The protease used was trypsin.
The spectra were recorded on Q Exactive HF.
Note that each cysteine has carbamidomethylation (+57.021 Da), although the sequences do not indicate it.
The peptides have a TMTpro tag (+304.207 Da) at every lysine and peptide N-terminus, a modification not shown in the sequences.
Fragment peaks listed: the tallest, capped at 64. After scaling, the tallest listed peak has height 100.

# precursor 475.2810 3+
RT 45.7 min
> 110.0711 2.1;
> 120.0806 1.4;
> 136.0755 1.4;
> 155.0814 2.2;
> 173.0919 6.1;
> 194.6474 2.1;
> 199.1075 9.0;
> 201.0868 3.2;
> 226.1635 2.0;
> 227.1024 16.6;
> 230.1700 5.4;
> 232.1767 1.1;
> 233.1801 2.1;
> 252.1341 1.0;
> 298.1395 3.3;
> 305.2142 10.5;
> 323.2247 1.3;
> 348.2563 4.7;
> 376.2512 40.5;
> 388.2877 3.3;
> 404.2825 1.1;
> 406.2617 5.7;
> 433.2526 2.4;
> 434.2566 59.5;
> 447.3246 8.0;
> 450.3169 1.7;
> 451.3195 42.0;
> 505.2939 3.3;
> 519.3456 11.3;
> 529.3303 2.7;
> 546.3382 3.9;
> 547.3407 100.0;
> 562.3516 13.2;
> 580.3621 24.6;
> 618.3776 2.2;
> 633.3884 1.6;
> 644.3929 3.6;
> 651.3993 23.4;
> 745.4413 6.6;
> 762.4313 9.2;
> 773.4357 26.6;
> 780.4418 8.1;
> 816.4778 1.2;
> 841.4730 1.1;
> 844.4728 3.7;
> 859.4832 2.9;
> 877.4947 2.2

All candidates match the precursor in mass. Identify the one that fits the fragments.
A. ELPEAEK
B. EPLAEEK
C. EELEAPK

A, i.e. ELPEAEK.

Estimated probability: 0.99
Ion assignments:
- internal-EA-CO, 173.0919
- internal-PE-CO, 199.1075
- internal-EA, 201.0868
- y1(2+), 226.1635
- internal-PE, 227.1024
- internal-PEA, 298.1395
- tag ion, 305.2142
- a1, 406.2617
- b1, 434.2566
- y1, 451.3195
- a2, 519.3456
- b2-H2O, 529.3303
- b2, 547.3407
- y2-H2O, 562.3516
- y2, 580.3621
- y3-H2O, 633.3884
- b3, 644.3929
- y3, 651.3993
- a4, 745.4413
- y4-H2O, 762.4313
- b4, 773.4357
- y4, 780.4418
- a5, 816.4778
- b5, 844.4728
- y5-H2O, 859.4832
- y5, 877.4947